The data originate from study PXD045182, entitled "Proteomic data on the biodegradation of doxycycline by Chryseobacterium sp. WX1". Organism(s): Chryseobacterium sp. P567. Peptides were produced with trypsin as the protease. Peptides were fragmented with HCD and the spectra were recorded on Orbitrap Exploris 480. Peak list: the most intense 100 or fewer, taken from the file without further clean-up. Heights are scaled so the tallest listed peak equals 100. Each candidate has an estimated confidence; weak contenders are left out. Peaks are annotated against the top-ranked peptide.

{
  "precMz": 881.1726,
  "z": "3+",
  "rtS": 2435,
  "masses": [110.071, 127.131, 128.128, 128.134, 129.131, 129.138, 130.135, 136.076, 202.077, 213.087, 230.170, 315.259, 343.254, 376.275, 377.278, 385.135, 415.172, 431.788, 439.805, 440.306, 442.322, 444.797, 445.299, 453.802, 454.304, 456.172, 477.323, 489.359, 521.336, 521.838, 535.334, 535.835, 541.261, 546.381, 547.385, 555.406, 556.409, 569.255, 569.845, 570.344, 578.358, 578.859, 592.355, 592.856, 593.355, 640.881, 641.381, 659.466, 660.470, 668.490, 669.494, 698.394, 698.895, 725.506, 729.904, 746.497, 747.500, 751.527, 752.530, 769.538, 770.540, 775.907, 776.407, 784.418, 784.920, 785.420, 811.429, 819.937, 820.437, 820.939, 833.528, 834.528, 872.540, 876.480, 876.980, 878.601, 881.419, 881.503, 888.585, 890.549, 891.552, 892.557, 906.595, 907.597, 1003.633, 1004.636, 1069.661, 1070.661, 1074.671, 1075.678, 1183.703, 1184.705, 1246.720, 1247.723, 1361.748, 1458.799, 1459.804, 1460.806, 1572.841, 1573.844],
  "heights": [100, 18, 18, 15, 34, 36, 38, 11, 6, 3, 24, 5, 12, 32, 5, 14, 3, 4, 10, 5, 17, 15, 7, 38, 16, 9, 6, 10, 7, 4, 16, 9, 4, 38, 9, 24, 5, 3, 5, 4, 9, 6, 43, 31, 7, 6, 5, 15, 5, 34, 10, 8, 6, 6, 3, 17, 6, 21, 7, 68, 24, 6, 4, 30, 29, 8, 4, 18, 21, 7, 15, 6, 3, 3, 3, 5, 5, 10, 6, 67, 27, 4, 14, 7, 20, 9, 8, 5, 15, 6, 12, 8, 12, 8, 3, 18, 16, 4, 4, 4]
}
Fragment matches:
* 376.275 = y1
* 489.359 = y2
* 546.381 = y3
* 659.466 = y4
* 746.497 = y5
* 833.528 = y6
* 890.549 = y7
* 1003.633 = y8
* 1074.671 = y9
* 1246.720 = y11
* 1361.748 = y12
* 1458.799 = y13
* 729.904 = y13^2+
* 1572.841 = y14
* 343.254 = b1
* 442.322 = b2
* 555.406 = b3
* 668.490 = b4
* 769.538 = b5
* 906.595 = b6
* 453.802 = b6^2+
* 1069.661 = b7
* 535.334 = b7^2+
* 1183.703 = b8
* 592.355 = b8^2+
* 640.881 = b9^2+
* 698.394 = b10^2+
* 784.418 = b12^2+
* 819.937 = b13^2+
* 876.480 = b14^2+
* 872.540 = y7-18
* 751.527 = b5-18
* 888.585 = b6-18
* 444.797 = b6-18^2+
* 775.907 = b12-17^2+
* 811.429 = b13-17^2+
* 315.259 = a1
* 878.601 = a6
* 213.087 = internal-PD
* 385.135 = internal-PDGD
* 415.172 = internal-HYN
* 456.172 = internal-PDGDA
* 569.255 = internal-PDGDAI
* 110.071 = Imm-H
* 136.076 = Imm-Y
* 230.170 = cleaved tag
* 127.131 = reporter
* 128.128 = reporter
* 128.134 = reporter
* 129.131 = reporter
* 129.138 = reporter
* 130.135 = reporter
* 377.278 = y1 M+1
* 445.299 = b6-18^2+ M+1
* 454.304 = b6^2+ M+1
* 535.835 = b7^2+ M+1
* 547.385 = y3 M+1
* 556.409 = b3 M+1
* 592.856 = b8^2+ M+1
* 593.355 = b8^2+ M+2
* 641.381 = b9^2+ M+1
* 660.470 = y4 M+1
* 669.494 = b4 M+1
* 698.895 = b10^2+ M+1
* 747.500 = y5 M+1
* 752.530 = b5-18 M+1
* 770.540 = b5 M+1
* 776.407 = b12-17^2+ M+1
* 784.920 = b12^2+ M+1
* 785.420 = b12^2+ M+2
* 820.437 = b13^2+ M+1
* 820.939 = b13^2+ M+2
* 834.528 = y6 M+1
* 876.980 = b14^2+ M+1
* 891.552 = y7 M+1
* 892.557 = y7 M+2
* 907.597 = b6 M+1
* 1004.636 = y8 M+1
* 1070.661 = b7 M+1
* 1075.678 = y9 M+1
* 1184.705 = b8 M+1
* 1247.723 = y11 M+1
* 1459.804 = y13 M+1
* 1460.806 = y13 M+2
* 1573.844 = y14 M+1
Putative peptide: (tmt)-IVILTHYNPDGDAIGSSLGLK(tmt) (very high, 99%)
Molecular formula: C114[13C]8H199N27[15N]2O35; Theoretical neutral mass: 2640.4892 Da; Precursor error: +2.5 ppm; Share of listed intensity explained: 94%; Backbone bonds with an ion: 19 of 20; Order not shown by the fragments: G11-D12